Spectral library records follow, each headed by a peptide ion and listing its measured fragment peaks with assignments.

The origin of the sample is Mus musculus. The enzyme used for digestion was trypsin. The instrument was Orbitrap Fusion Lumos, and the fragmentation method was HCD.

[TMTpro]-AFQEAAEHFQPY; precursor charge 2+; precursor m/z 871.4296
1586.920; 25,
1585.920; 17,
1584.915; 14,
1581.902; 18,
1324.745; 8,
1291.726; 11,
1290.721; 7,
1289.716; 5,
1209.719; 5,
1189.596; 5,
1177.641; 24,
1176.640; 14,
1175.639; 6,
1106.601; 28,
1105.598; 19,
1104.596; 8,
1052.542; 93 [b7+ 13C],
1051.540; 89 [b7+],
1049.503; 7,
1024.549; 10 [a7+ 13C],
1023.543; 10 [a7+],
993.516; 48,
992.513; 43,
991.511; 23,
990.510; 8,
965.520; 9,
964.520; 8,
963.514; 6,
922.496; 42 [b6+],
881.483; 8,
880.479; 5,
878.591; 6,
877.588; 5,
864.456; 27,
863.452; 17,
863.018; 5,
862.434; 5,
851.460; 35 [b5+],
780.423; 36 [b4+],
752.427; 6 [a4+],
750.531; 13,
749.529; 11,
748.527; 5,
734.410; 16,
733.405; 8,
732.868; 11,
677.352; 12,
668.839; 16,
668.340; 8 [b9++],
663.373; 20,
662.369; 13,
654.841; 17,
654.342; 5,
651.380; 24 [b3+],
636.445; 38,
635.442; 23,
635.377; 5,
595.305; 54 [b8++ 13C],
594.803; 40 [b8++],
581.307; 20,
580.805; 13,
572.303; 5,
565.408; 27,
564.405; 19,
534.329; 32,
533.326; 25,
523.321; 17 [b2+],
461.752; 8,
451.320; 48,
426.233; 23,
418.299; 25,
413.193; 10 [int. HFQ],
395.183; 13,
390.715; 33,
390.304; 13,
389.182; 17 [y3-H2O+],
388.288; 5,
376.252; 25 [b1+],
348.257; 6 [a1+],
326.193; 9,
305.215; 33 [cleaved tag],
285.135; 16,
279.134; 33 [y2+],
276.134; 6,
267.109; 12,
258.109; 5,
257.140; 9,
249.099; 6,
240.134; 5,
232.177; 14,
230.171; 40,
221.103; 9,
209.092; 7,
201.087; 9,
182.081; 17 [y1+],
178.262; 11,
173.150; 6,
120.081; 6 [imm F],
110.071; 100 [imm H],
102.055; 6 [imm E]
Confidence: confident

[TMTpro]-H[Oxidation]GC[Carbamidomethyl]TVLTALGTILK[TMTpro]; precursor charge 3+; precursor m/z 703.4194
1414.754; 2,
1330.709; 1 [b10+],
1274.698; 2 [b9+ 13C],
1273.692; 2 [b9+],
1160.606; 7 [b8+],
1142.597; 4 [b8-H2O+],
1102.716; 2 [y8-H2O+],
1089.572; 4 [b7+],
1071.557; 6 [b7-H2O+],
1045.552; 1,
1001.673; 2 [y7-H2O+],
988.522; 14 [b6+],
960.526; 2 [a6+],
948.642; 3 [y6+],
930.630; 3 [y6-H2O+],
875.438; 36 [b5+],
857.427; 8 [b5-H2O+],
847.443; 7 [a5+],
835.559; 19 [y5+],
831.408; 2,
829.433; 1,
817.549; 10 [y5-H2O+],
778.537; 7 [y4+],
776.370; 17 [b4+],
758.359; 15 [b4-H2O+],
748.376; 3 [a4+],
732.342; 2,
698.875; 2,
677.490; 12 [y3+],
675.323; 4 [b3+],
665.861; 2 [b10++],
637.349; 1 [b9++],
628.344; 2 [b9-H2O++],
580.807; 6 [b8++],
580.311; 1,
571.802; 28 [b8-H2O++],
564.405; 100 [y2+],
563.401; 3,
557.805; 5,
545.289; 11 [b7++],
536.283; 60 [b7-H2O++],
535.782; 2,
527.279; 6,
523.275; 3,
522.288; 1,
515.291; 3 [b2+],
494.765; 9 [b6++],
485.759; 2 [b6-H2O++],
481.774; 2,
461.304; 2,
458.270; 2 [b1+],
451.320; 58 [y1+],
450.317; 2,
438.222; 15 [b5++],
429.217; 57 [b5-H2O++],
428.716; 2,
426.235; 2,
424.225; 15,
416.209; 6,
415.220; 23,
414.718; 1,
402.212; 12,
392.717; 2,
388.688; 6 [b4++],
388.288; 6,
379.683; 30 [b4-H2O++],
374.690; 4,
369.715; 4,
366.675; 2,
360.086; 3,
343.181; 3,
339.238; 2,
334.178; 22,
325.187; 3,
323.225; 4,
321.170; 2,
305.215; 9 [cleaved tag],
296.197; 5,
292.660; 2,
286.177; 3 [int. LTA],
272.161; 2 [int. LGT],
268.166; 5 [int. LTA-H2O],
254.150; 8 [int. LGT-H2O],
243.134; 1,
232.177; 4,
230.170; 5,
226.155; 4,
215.139; 3 [int. LT],
197.129; 11 [int. LT-H2O],
187.144; 2 [int. LT-CO],
185.128; 3 [int. AL],
178.266; 3,
178.256; 3,
173.092; 3 [int. TA],
169.133; 2,
159.091; 2,
157.134; 2 [int. AL-CO],
153.065; 1,
120.081; 2,
110.071; 4 [imm H]
Confidence: probable

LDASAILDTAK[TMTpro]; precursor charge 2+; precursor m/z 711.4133
1120.596; 6,
1037.560; 9,
1035.637; 8 [y7+],
1009.564; 6,
964.600; 29 [y6+],
946.586; 4 [y6-H2O+],
938.490; 51,
881.469; 19,
851.516; 100 [y5+],
833.505; 14 [y5-H2O+],
810.432; 27,
738.432; 93 [y4+],
720.421; 16 [y4-H2O+],
693.391; 9,
681.390; 19,
623.405; 68 [y3+],
605.395; 3 [y3-H2O+],
571.310; 11 [b6+],
567.347; 10,
553.298; 7 [b6-H2O+],
543.315; 5 [a6+],
526.288; 5,
525.301; 3,
522.357; 49 [y2+],
508.276; 10,
500.272; 4,
482.260; 9,
469.750; 3,
458.225; 41 [b5+],
456.282; 3,
455.251; 5,
451.320; 83 [y1+],
441.240; 7,
440.214; 26 [b5-H2O+],
437.240; 3,
430.230; 14 [a5+],
422.203; 4,
413.239; 5 [int. AILD],
413.203; 8,
412.219; 7,
405.719; 19,
404.283; 15,
397.204; 6,
395.193; 7,
388.288; 7,
387.188; 13 [b4+],
385.244; 6 [int. SAIL],
381.213; 5,
376.287; 3,
369.177; 37 [b4-H2O+],
368.219; 5,
367.234; 5,
351.166; 4,
350.171; 9,
345.140; 31 [int. DASA],
343.198; 10 [int. ASAI],
342.202; 9 [int. ILD],
342.166; 5,
341.182; 4,
330.166; 3 [int. LDT],
327.130; 39,
326.172; 6,
325.187; 4,
324.156; 3,
323.225; 5,
315.203; 8,
309.119; 4,
305.215; 12 [cleaved tag],
300.155; 21 [b3+],
298.176; 4,
274.104; 8 [int. DAS],
272.160; 15 [a3+],
267.134; 9,
258.145; 4,
256.093; 14 [int. DAS-H2O],
255.134; 6,
254.150; 10,
249.124; 15,
240.135; 8,
237.123; 3,
230.170; 17,
230.113; 6 [int. ASA],
229.118; 28 [b2+],
227.175; 4 [int. IL],
226.119; 3,
221.128; 20,
212.103; 18 [int. ASA-H2O],
210.025; 4,
201.123; 9 [a2+],
199.180; 5 [int. IL-CO],
187.071; 5 [int. DA],
185.128; 9 [int. AI],
183.113; 4,
178.262; 16,
175.119; 4,
159.076; 6 [int. AS],
157.134; 8 [int. AI-CO],
136.076; 8,
120.081; 25,
102.055; 4
Confidence: confident

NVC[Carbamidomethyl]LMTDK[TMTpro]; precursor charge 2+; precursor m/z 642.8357
1128.602; 5,
1128.362; 5,
1071.552; 13 [y6+],
1003.478; 6,
938.565; 4,
911.519; 26 [y5+],
901.347; 5,
885.479; 4,
798.436; 80 [y4+],
791.393; 5,
780.426; 12 [y4-H2O+],
750.792; 4,
704.357; 5,
689.378; 8,
677.376; 6,
674.867; 4,
667.396; 100 [y3+],
661.315; 5,
649.387; 6 [y3-H2O+],
636.356; 4,
634.337; 4,
633.882; 6,
625.188; 7,
582.184; 4,
566.348; 54 [y2+],
529.739; 10,
487.233; 7 [b4+],
459.240; 6 [a4+],
451.320; 94 [y1+],
434.257; 6,
409.725; 11,
405.163; 13 [int. C[Carbamidomethyl]LM],
396.225; 11,
388.287; 20,
381.213; 29,
374.150; 66 [b3+],
373.190; 5 [int. VC[Carbamidomethyl]L],
365.227; 20,
357.124; 10 [b3-NH3+],
351.201; 5,
348.256; 5,
346.155; 4 [a3+],
335.531; 4,
323.225; 57,
322.242; 6,
322.223; 4,
315.113; 7,
306.408; 4,
305.215; 34 [cleaved tag],
283.140; 45,
276.167; 7,
274.122; 43 [int. C[Carbamidomethyl]L],
266.114; 6,
265.129; 11,
264.169; 6,
260.106; 5 [int. VC[Carbamidomethyl]],
248.103; 7,
246.127; 62 [int. C[Carbamidomethyl]L-CO],
246.114; 6,
233.180; 9,
233.002; 4,
232.177; 7,
231.146; 6,
231.006; 19,
230.170; 39,
229.102; 4,
214.119; 53 [b2+],
210.025; 19,
186.124; 80 [a2+],
183.113; 5,
178.268; 10,
178.258; 50,
178.053; 10,
176.159; 4,
176.020; 4,
175.119; 15,
173.149; 3,
169.097; 13,
166.062; 3,
161.995; 3,
158.964; 6,
150.204; 3,
144.130; 3,
141.396; 3,
141.102; 11,
136.076; 7,
123.988; 3,
120.982; 3,
120.080; 3,
118.736; 2,
118.666; 2,
113.124; 3,
110.071; 16,
104.605; 2,
104.400; 3,
104.053; 3 [imm M],
102.055; 2,
101.763; 2,
101.071; 5
Confidence: confident

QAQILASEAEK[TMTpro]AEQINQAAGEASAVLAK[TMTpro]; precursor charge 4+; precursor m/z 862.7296
1361.723; 4,
1257.886; 3,
1248.637; 4,
1233.670; 5,
1217.843; 4,
1177.601; 6,
1120.576; 6,
1106.078; 5 [b18-NH3++],
1105.607; 4,
1074.607; 5,
1070.068; 4 [b17-H2O++],
1054.176; 4,
1049.541; 6,
1015.049; 5 [b16++],
991.539; 5,
975.955; 3,
963.618; 6 [y7+],
962.512; 4,
961.521; 5,
920.505; 12,
912.480; 6 [b9+],
901.487; 6 [b14++],
894.476; 7 [b9-H2O+],
892.580; 6 [y6+],
892.484; 5 [b14-H2O++],
871.793; 3,
849.465; 9,
841.440; 4 [b8+],
833.471; 5,
829.420; 6,
828.441; 4,
805.548; 7 [y5+],
802.622; 3,
802.417; 8,
772.938; 5 [b12++],
763.930; 4 [b12-H2O++],
762.434; 4 [int. EAEK[TMTpro]],
761.441; 5,
737.407; 11 [b11++],
734.509; 24 [y4+],
728.411; 5 [b11-H2O++],
684.333; 3,
635.441; 65 [y3+],
634.439; 5,
633.390; 6 [int. AEK[TMTpro]],
625.368; 5 [b6+],
608.340; 6 [b6-NH3+],
562.353; 7 [int. EK[TMTpro]],
554.331; 6 [b5+],
537.304; 13 [b5-NH3+],
526.335; 5 [a5+],
522.357; 100 [y2+],
521.354; 9,
509.310; 4,
451.320; 79 [y1+],
450.318; 8,
441.245; 8 [b4+],
426.270; 4 [int. AQIL],
424.219; 17 [b4-NH3+],
423.235; 7 [b4-H2O+],
398.168; 5,
396.225; 13,
388.289; 17,
385.182; 4 [int. NQAA],
374.307; 3,
341.143; 4,
329.145; 4 [int. AEQ],
328.161; 28 [b3+],
314.146; 6 [int. NQA],
313.186; 5 [int. AQI],
311.135; 25 [b3-NH3+],
310.151; 5 [b3-H2O+],
305.215; 10 [cleaved tag],
258.108; 10 [int. EQ],
243.109; 9 [int. NQ],
242.149; 5 [int. QI],
230.169; 9,
212.102; 7,
200.102; 11 [b2+],
187.071; 4 [int. GE],
185.165; 4,
183.076; 5 [b2-NH3+],
178.265; 15,
178.255; 12,
159.076; 4 [int. AS],
158.964; 7,
155.081; 5,
149.194; 4,
149.173; 5,
149.167; 10,
149.159; 11,
149.152; 27,
149.144; 24,
149.137; 11,
149.130; 9,
149.123; 6,
149.110; 4,
149.103; 3,
110.071; 3,
101.071; 7 [a1+]
Confidence: confident

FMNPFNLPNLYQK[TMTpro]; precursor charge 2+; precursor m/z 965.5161
1370.182; 5,
1365.737; 4,
1278.667; 4,
1241.663; 6,
1179.709; 6 [y7+],
1142.598; 12,
1066.622; 100 [y6+],
1049.598; 5 [y6-NH3+],
979.536; 7,
969.569; 10 [y5+],
878.487; 6,
855.524; 17 [y4+],
837.457; 5,
807.449; 10,
788.415; 5,
763.833; 4,
760.944; 22,
760.437; 5,
742.442; 41 [y3+],
733.339; 4,
717.269; 4,
706.301; 7,
703.427; 5,
700.312; 4,
694.368; 9,
689.280; 4,
689.045; 4,
688.428; 4,
646.885; 6,
633.392; 4,
615.223; 4,
608.838; 6,
595.296; 6,
586.299; 7,
580.364; 5,
579.380; 36 [y2+],
578.360; 4,
569.274; 7,
564.403; 5,
562.353; 11 [y2-NH3+],
533.819; 7 [y6++],
489.336; 5,
473.217; 8 [int. NPFN],
472.256; 23 [int. PFNL],
466.253; 17,
462.181; 4,
460.255; 4,
456.188; 6,
451.321; 62 [y1+],
448.245; 5,
444.261; 12,
439.162; 7,
428.189; 4,
418.298; 6,
413.182; 5,
393.160; 11 [b3+],
392.624; 4,
388.289; 11,
386.149; 4,
376.251; 6,
376.198; 4,
375.201; 8 [int. FNL],
371.138; 5,
359.172; 75 [int. NPF],
342.146; 8,
325.187; 22 [int. NLP],
323.225; 24,
314.149; 7,
305.215; 22 [cleaved tag],
304.210; 4,
297.124; 9,
283.139; 5,
279.116; 12 [b2+],
274.121; 5,
251.121; 20 [a2+],
246.091; 5,
245.129; 23,
233.129; 4,
230.170; 18,
228.135; 5,
227.103; 4,
217.134; 19,
217.097; 7,
212.103; 24,
203.118; 14,
200.139; 4,
186.124; 7,
183.149; 5,
178.267; 18,
178.257; 58,
175.119; 5,
169.097; 4,
159.092; 7,
158.964; 5,
155.081; 4,
136.076; 13 [imm Y],
120.081; 25 [imm F],
112.087; 4,
110.071; 14,
101.071; 5 [imm Q]
Confidence: confident